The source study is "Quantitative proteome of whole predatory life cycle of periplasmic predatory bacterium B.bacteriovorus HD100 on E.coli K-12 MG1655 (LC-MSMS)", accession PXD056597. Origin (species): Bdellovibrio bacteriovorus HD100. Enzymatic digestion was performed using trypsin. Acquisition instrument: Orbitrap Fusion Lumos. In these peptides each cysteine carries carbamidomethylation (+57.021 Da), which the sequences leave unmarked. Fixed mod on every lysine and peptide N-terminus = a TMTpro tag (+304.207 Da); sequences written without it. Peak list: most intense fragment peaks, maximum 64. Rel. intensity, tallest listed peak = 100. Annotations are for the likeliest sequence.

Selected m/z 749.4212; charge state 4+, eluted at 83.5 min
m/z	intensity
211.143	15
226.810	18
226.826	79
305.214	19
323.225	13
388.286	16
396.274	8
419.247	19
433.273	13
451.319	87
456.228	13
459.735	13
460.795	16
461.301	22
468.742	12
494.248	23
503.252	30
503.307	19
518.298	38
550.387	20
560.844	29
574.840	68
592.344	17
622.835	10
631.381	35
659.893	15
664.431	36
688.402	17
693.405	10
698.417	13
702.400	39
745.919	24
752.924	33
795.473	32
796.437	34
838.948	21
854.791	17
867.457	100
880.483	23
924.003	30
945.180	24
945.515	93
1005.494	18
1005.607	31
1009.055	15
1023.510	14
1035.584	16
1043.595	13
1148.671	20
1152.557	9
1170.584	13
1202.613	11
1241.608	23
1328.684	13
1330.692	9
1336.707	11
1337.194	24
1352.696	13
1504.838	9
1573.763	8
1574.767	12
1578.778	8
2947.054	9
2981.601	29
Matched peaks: {"305.21": "cleaved tag", "396.27": "y4 2+", "451.32": "y1", "460.80": "y5 2+", "518.30": "b6 2+", "574.84": "b7 2+", "631.38": "b8 2+", "659.89": "b9 2+", "688.40": "b10 2+", "702.40": "y9 2+", "745.92": "y10 2+", "752.92": "b11 2+", "796.44": "b12 2+", "838.95": "y12 2+", "867.46": "y13 2+", "880.48": "b14 2+", "924.00": "y14 2+", "1009.06": "y16 2+", "1035.58": "b6", "1148.67": "b7", "1504.84": "b11"}
Potential peptides:
1. REQFLGLIGGESPAWEEALRK (prob. 0.99)
Precursor mass error: -0.9 ppm
Intensity explained: 43%
Bond coverage: 12 of 20
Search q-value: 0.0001
Protein: Flagellar motor switch protein FliG C-terminal domain-containing protein (B9G79_14110, A0A1Z3NB04)
Looks chimeric with: GVMENTSFAPLMNVK, 3+, precursor 749.41. Ions: b2 461.30, y2 550.39, b3 592.34, y3 664.43, y4 795.47, y6 1005.61, b7 1023.51, b9 1241.61